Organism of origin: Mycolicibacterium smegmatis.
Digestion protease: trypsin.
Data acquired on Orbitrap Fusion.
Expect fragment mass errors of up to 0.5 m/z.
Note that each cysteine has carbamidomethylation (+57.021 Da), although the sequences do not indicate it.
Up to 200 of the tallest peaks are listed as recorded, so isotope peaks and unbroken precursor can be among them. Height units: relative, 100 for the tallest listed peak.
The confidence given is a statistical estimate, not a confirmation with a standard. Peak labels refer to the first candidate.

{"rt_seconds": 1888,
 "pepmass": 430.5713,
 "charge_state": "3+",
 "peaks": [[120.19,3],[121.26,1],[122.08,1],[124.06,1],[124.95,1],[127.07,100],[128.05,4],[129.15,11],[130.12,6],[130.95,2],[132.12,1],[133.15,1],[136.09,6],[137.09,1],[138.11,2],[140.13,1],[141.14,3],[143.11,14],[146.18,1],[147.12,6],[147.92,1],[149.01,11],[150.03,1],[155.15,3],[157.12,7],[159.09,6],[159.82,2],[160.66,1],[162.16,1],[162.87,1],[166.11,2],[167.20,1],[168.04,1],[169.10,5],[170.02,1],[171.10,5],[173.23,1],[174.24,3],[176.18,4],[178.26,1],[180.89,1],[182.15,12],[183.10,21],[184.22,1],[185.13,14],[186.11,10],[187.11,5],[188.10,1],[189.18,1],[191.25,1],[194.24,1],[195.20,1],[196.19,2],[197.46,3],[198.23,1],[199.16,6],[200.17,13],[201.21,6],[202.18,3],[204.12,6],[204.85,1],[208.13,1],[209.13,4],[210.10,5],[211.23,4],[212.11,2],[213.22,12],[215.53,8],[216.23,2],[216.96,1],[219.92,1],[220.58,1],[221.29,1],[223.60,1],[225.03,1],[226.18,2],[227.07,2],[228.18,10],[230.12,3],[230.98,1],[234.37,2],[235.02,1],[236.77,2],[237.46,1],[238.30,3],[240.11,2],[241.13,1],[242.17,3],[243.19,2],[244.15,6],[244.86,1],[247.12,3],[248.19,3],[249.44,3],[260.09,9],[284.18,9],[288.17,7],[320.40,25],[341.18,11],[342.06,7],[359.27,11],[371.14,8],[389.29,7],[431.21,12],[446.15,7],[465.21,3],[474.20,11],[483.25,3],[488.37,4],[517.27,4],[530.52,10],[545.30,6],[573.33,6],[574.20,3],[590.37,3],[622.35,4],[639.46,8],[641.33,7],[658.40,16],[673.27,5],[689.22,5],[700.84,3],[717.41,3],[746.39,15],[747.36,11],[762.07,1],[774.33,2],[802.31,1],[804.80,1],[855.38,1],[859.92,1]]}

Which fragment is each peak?
mz,ion
359.27,y_6^2
474.20,b_4
260.09,a_2
389.29,y_3
288.17,b_2
573.33,b_5
488.37,y_4
717.41,y_6

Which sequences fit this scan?
MRDAVQTVITR [95%]